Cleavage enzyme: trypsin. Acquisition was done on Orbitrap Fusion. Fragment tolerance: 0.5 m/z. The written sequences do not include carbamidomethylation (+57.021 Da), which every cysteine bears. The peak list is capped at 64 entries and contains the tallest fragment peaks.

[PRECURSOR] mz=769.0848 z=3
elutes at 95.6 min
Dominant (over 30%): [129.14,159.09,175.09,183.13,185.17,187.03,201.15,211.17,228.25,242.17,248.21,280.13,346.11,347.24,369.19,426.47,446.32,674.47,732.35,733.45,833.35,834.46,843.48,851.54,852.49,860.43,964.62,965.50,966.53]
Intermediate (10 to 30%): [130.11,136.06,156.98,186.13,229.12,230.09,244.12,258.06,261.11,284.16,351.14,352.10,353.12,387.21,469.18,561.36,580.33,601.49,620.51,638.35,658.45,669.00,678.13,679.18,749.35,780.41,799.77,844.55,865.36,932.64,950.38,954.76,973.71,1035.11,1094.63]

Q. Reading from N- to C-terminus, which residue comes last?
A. K (lysine).

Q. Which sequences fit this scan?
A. LDVHDVTAIPLSALQGDNVVTK
Confidence in the match: confident, 98%
Runners-up: nothing close

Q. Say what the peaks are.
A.
- 129.14: y1-H2O
- 201.15: a2
- 211.17: b2-H2O
- 230.09: y2-H2O
- 248.21: y2
- 347.24: y3
- 426.47: b8 2+
- 446.32: y4
- 580.33: b5
- 732.35: y7
- 780.41: b7
- 851.54: b8
- 852.49: b8 M+1
- 860.43: y8
- 964.62: b9